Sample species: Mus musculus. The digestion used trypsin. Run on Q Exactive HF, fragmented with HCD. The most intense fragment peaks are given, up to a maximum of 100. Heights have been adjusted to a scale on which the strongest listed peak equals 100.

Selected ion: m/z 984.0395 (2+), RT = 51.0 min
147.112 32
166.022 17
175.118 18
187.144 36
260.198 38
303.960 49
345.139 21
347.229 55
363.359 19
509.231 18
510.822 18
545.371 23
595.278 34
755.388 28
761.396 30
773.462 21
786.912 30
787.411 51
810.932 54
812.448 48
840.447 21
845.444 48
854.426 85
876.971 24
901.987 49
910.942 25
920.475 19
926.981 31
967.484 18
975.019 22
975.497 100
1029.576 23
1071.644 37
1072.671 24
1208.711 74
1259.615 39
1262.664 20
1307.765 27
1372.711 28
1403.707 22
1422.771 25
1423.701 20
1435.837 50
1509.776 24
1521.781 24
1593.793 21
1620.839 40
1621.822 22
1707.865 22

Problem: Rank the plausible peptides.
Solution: TLEGMGAVHALRGEVVSIK
Probability: 99%
Not ruled out: nothing close

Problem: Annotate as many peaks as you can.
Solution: 147.112 is y_1 | 260.198 is y_2 | 347.229 is y_3 | 545.371 is y_5 | 1071.644 is y_10 | 1208.711 is y_11 | 1307.765 is y_12 | 1435.837 is y_14 | 812.448 is y_16++ | 876.971 is y_17++ | 967.484 is b_10 | 1521.781 is b_15 | 761.396 is b_15++ | 1620.839 is b_16 | 810.932 is b_16++ | 1707.865 is b_17 | 845.444 is b_17-H2O++ | 901.987 is b_18-H2O++ | 187.144 is a_2 | 975.019 is prec-H2O++

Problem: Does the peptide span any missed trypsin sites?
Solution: The chain stayed uncut after R12, which makes 1.

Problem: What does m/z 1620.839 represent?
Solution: The signal at m/z 1620.839 corresponds to b_16, namely the first 16 residues (TLEGMGAVHALRGEVV), charge 1+.

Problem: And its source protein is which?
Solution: Titin (Ttn, A2ASS6), residues 32819 to 32837.